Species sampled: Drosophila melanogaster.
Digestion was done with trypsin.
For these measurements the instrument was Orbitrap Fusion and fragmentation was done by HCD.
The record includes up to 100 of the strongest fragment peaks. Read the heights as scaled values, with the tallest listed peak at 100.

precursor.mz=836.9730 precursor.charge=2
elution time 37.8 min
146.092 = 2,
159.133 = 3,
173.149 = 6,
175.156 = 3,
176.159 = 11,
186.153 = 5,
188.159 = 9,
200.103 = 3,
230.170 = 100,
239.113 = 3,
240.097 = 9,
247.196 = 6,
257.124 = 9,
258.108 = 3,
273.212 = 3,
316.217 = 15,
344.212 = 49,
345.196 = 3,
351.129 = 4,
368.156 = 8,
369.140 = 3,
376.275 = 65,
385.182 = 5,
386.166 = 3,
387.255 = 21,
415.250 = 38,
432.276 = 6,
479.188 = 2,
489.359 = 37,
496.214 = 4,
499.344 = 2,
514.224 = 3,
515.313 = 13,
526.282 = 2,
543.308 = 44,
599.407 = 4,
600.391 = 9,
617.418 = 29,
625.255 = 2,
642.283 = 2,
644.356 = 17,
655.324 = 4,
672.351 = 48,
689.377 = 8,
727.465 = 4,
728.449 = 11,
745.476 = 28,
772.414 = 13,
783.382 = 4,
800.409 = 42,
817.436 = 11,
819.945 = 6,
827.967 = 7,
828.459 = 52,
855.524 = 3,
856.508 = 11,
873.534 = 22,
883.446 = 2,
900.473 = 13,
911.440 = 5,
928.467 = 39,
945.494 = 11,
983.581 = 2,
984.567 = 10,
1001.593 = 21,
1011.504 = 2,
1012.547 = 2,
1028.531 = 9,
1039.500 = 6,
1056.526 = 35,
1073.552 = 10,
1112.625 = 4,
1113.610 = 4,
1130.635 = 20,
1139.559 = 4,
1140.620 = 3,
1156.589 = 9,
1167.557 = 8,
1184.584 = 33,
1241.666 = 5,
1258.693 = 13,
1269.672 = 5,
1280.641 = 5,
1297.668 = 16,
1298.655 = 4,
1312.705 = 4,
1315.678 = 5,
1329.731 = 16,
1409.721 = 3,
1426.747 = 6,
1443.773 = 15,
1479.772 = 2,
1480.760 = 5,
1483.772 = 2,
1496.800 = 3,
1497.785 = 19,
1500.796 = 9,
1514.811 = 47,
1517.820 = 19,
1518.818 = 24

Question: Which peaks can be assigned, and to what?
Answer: 376.275 [y1+ +K[TMT6plex]] | 489.359 [y2+ +L] | 617.418 [y3+ +Q] | 745.476 [y4+ +Q] | 873.534 [y5+ +Q] | 1001.593 [y6+ +Q] | 1130.635 [y7+ +E] | 1258.693 [y8+ +Q] | 1329.731 [y9+ +A] | 344.212 [b1+ +[TMT6plex]-N] | 415.250 [b2+ +A] | 543.308 [b3+ +Q] | 672.351 [b4+ +E] | 800.409 [b5+ +Q] | 928.467 [b6+ +Q] | 1056.526 [b7+ +Q] | 1184.584 [b8+ +Q] | 1297.668 [b9+ +L] | 599.407 [y3-H2O+] | 600.391 [y3-NH3+] | 727.465 [y4-H2O+] | 728.449 [y4-NH3+] | 856.508 [y5-NH3+] | 984.567 [y6-NH3+] | 1112.625 [y7-H2O+] | 1113.610 [y7-NH3+] | 1241.666 [y8-NH3+] | 1312.705 [y9-NH3+] | 526.282 [b3-NH3+] | 655.324 [b4-NH3+] | 783.382 [b5-NH3+] | 911.440 [b6-NH3+] | 1039.500 [b7-NH3+] | 1167.557 [b8-NH3+] | 1280.641 [b9-NH3+] | 316.217 [a1+] | 387.255 [a2+] | 515.313 [a3+] | 644.356 [a4+] | 772.414 [a5+] | 900.473 [a6+] | 1028.531 [a7+] | 1156.589 [a8+] | 1269.672 [a9+] | 827.967 [parent-H2O++] | 828.459 [parent-NH3++] | 200.103 [internal AQ] | 240.097 [internal QE-H2O] | 257.124 [internal QQ] | 258.108 [internal QE] | 368.156 [internal QEQ-H2O] | 385.182 [internal QQQ] | 386.166 [internal QEQ] | 514.224 [internal QEQQ] | 230.170 [intact tag]

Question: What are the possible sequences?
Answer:
1. [TMT6plex]-NAQEQQQQLK[TMT6plex] [0.99]

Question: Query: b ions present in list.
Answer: b1, b2, b3, b4, b5, b6, b7, b8 and b9.

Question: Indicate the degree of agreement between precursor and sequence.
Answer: With a calculated m/z of 836.9728, the error comes to +0.3 ppm.